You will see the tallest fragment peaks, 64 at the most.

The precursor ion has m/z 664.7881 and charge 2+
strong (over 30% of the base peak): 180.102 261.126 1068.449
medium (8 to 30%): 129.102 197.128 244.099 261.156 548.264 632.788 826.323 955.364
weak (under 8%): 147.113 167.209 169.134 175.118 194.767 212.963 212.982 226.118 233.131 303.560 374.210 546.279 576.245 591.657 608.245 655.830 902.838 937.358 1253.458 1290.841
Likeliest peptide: LM[Oxidation]IEM[Dioxidation]DGTENK
Match confidence: 90%
Other possibilities: n/a
Modified residues: oxidation on M2 and dioxidation on M5
Formula: C52H89N13O23S2
Mass error: -1.4 ppm
Cleavages seen: 7 of 10
From protein: Alpha-enolase (ENO1, Q9XSJ4)
Protein's organism: Bos taurus
Observed mass: 1327.562 Da
Ion assignments:
y(1) 147.113
y(2) 261.156
y(5) 548.264
y(7) 826.323
y(8) 955.364
y(9) 1068.449
y(10)²⁺ 608.245
b(2) 261.126
b(3) 374.210
y(1)-H2O 129.102
y(8)-H2O 937.358
y(10)-CH4SO²⁺ 576.245
b(2)-CH4SO 197.128
a(2) 233.131
prec-CH4SO²⁺ 632.788

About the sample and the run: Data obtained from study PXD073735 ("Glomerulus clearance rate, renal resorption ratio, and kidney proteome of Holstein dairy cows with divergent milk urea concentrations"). Taxonomy: Bos taurus. The sample: strain: German Holstein; material: kidney cortex and medulla; medium: total mixed ration, 15% crude protein. Digestion of the proteins employed trypsin. The experiment used Q Exactive HF as its mass spectrometer.